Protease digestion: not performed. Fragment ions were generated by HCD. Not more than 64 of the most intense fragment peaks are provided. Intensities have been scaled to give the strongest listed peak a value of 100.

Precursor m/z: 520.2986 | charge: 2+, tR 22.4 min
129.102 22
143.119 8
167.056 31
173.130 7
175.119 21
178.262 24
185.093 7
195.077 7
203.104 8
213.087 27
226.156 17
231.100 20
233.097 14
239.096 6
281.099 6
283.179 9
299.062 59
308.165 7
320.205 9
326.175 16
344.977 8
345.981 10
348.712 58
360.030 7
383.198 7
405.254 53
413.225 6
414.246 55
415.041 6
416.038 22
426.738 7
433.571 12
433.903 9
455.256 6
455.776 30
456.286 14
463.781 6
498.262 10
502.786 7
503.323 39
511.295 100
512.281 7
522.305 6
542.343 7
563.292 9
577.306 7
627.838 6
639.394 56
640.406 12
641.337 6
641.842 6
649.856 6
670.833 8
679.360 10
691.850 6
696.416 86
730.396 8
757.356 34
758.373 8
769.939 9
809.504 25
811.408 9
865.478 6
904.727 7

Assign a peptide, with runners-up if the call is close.
ETLGPKPAAR
How sure: high, 99%
Other possibilities: n/a

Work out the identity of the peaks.
511.295 → precursor-H2O++
696.416 → y7
348.712 → y7++
639.394 → y6
414.246 → y4
405.254 → y8++
455.776 → y9++
213.087 → b2-H2O
809.504 → y8
175.119 → y1
231.100 → b2
226.156 → int PK
326.175 → b3-H2O
498.262 → b5
320.205 → y6++
283.179 → int GPK
203.104 → a2
542.343 → y5
383.198 → b4-H2O
865.478 → b9